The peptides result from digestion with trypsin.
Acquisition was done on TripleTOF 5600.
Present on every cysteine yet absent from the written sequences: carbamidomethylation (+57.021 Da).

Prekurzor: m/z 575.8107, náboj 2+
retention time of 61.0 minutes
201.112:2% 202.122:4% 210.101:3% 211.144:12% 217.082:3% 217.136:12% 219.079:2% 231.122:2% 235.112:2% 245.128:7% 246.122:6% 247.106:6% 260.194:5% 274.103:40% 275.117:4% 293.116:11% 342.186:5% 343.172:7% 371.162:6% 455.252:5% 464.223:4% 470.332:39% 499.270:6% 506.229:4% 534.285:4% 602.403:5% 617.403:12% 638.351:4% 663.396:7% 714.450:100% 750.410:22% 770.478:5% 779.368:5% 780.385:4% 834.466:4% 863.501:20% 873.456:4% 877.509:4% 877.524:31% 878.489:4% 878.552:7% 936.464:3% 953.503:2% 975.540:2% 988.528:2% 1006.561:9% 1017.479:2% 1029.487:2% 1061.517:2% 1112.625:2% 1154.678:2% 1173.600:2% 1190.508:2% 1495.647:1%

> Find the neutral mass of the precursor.
From (m/z − 1.00728) × 2 we get 1149.607 Da.

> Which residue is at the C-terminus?
The residue is lysine (K).

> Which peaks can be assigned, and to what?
[(260.194, "y2"), (470.332, "y4"), (617.403, "y5"), (714.450, "y6"), (877.524, "y7"), (1006.561, "y8"), (274.103, "b3"), (211.144, "int PI"), (245.128, "int PF")]

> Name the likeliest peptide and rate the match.
SGEYPFPIIK - 0.99

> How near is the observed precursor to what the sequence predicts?
Calculation gives m/z 575.8108, hence an error of -0.1 ppm.

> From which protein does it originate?
40S ribosomal protein S8 (acadm, A0A8K9Y1D3), residues 195 to 204.

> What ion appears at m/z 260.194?
For m/z 260.194, the assignment is y2: the last 2 residues (IK), charge 1+.

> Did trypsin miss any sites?
Missed cleavages: none.